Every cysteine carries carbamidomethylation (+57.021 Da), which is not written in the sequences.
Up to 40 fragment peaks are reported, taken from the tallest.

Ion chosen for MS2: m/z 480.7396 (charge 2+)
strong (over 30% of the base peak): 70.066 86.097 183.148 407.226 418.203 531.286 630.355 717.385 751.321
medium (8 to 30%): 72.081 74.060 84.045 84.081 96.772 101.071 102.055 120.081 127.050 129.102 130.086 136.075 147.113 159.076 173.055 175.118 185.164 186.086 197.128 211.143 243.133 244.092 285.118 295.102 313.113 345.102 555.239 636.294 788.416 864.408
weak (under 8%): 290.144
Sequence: GDASVLQDR
Chance of being right: 0.99
Modified residues: none; Formula: C38H65N13O16; Calculated monoisotopic mass: 959.4672 Da; Precursor error: -2.7 ppm; Share of listed intensity explained: 45%; Bond coverage: 7 of 8; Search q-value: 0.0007; Termini: one end was not made by the enzyme; Order taken from the database: G1-D2
Fragment matches: 72.08 [imm. V], 84.05 [imm. Q-NH3], 86.10 [imm. L/I], 101.07 [imm. Q], 159.08 [int AS], 173.06 [b_2], 175.12 [y_1], 244.09 [b_3], 290.14 [y_2], 313.11 [b_4-H2O], 418.20 [y_3], 531.29 [y_4], 630.36 [y_5], 717.39 [y_6], 788.42 [y_7]

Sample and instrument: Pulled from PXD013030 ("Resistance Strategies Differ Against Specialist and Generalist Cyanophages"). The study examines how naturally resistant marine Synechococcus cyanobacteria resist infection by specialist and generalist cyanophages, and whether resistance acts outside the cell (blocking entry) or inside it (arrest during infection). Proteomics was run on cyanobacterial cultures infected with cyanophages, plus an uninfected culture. The sample: organism: Synechococcus; treatment: cyanophage infection. Proteins were subjected to digestion with trypsin. Mass spectrometer Q Exactive, fragmentation HCD.